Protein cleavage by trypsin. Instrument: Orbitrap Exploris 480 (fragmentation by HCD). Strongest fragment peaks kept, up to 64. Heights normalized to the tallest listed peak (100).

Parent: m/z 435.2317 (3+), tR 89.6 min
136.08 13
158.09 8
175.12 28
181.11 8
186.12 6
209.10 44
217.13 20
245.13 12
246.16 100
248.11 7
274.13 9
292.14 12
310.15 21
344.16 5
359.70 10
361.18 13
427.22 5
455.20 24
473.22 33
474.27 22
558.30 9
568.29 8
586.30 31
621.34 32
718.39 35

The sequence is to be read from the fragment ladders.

The 3+ precursor at m/z 435.2317 corresponds to a neutral mass of 1302.673 Da.

y series, read from the C-terminus, starting from water plus a proton (19.018):
y1 175.12: +156.10 = R
y2 246.16: +71.04 = A
y3 361.18: +115.02 = D
y5 621.34: +260.16 = a gap that fits F + L/I (order open)
y6 718.39: +97.05 = P
Last y ion to whole peptide (MH+): 585.29 = residues not identified by this step

b series, reading in from the N-terminus, initial value a proton (1.007):
b2 209.10: +208.09 = a gap that fits A + H (order open)
b3 310.15: +101.05 = T
b4 473.22: +163.07 = Y
b5 586.30: +113.08 = L/I

Sequence with mass gaps: (208.09 Da)TYLP(260.16 Da)DAR. L is written for L/I.

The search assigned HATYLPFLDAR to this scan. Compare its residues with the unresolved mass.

The gap of 208.09 is HA, calculated 208.096.
The gap of 260.16 is FL, calculated 260.152.
Total: 1302.672 Da calculated, 1302.673 Da from the precursor.

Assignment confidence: very high
Interpreted peaks: 175.12 y1, 246.16 y2, 361.18 y3, 621.34 y5, 718.39 y6, 359.70 y6++, 209.10 b2, 310.15 b3, 473.22 b4, 586.30 b5, 158.09 y1-NH3, 344.16 y3-NH3, 292.14 b3-H2O, 455.20 b4-H2O, 568.29 b5-H2O, 181.11 a2, 558.30 a5, 217.13 internal PF-CO, 245.13 internal PF, 136.08 immonium Y